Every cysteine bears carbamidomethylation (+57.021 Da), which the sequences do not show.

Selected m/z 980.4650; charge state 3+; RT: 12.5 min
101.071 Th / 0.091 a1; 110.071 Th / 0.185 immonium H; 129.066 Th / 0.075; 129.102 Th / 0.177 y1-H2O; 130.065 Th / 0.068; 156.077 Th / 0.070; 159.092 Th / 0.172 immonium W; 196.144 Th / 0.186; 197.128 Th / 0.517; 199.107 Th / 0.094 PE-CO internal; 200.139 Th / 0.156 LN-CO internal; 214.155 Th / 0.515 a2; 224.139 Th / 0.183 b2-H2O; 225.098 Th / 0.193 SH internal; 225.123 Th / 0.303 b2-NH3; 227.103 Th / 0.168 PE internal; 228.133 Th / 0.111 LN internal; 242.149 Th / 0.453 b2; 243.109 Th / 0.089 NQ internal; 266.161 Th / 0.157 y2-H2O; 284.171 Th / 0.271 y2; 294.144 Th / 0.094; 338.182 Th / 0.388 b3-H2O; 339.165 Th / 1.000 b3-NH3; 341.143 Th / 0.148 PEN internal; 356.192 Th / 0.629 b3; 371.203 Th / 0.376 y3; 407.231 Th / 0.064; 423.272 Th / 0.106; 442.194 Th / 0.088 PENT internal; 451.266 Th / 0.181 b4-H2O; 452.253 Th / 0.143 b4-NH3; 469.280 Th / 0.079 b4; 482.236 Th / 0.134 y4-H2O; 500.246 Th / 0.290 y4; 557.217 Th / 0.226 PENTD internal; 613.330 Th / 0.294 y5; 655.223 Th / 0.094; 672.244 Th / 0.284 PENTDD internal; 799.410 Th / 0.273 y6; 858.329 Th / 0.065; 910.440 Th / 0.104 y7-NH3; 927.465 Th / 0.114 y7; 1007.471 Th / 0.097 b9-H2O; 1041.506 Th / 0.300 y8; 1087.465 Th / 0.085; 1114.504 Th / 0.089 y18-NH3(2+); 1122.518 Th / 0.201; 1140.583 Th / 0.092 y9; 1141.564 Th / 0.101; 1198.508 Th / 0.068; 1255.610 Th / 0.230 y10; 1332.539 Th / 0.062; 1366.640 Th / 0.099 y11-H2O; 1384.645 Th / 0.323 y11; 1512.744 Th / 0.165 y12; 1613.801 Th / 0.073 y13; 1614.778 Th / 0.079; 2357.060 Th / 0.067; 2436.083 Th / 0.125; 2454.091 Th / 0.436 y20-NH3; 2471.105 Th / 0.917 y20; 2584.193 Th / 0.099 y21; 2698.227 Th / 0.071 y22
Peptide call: QLNLPENTDDWTKEDVNQWLESHK
How sure: high, 99%
Next best: none
Modified residues: none; Chemical formula: C128H191N35O45; Share of listed intensity explained: 84%; Bond coverage: 15 of 23; Measured neutral mass: 2938.373 Da

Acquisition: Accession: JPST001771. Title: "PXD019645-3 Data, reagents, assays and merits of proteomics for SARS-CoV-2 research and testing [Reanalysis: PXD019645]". Experimental condition: material: cells. Enzymatic digestion was performed using trypsin. The experiment used Orbitrap Fusion Lumos as its mass spectrometer.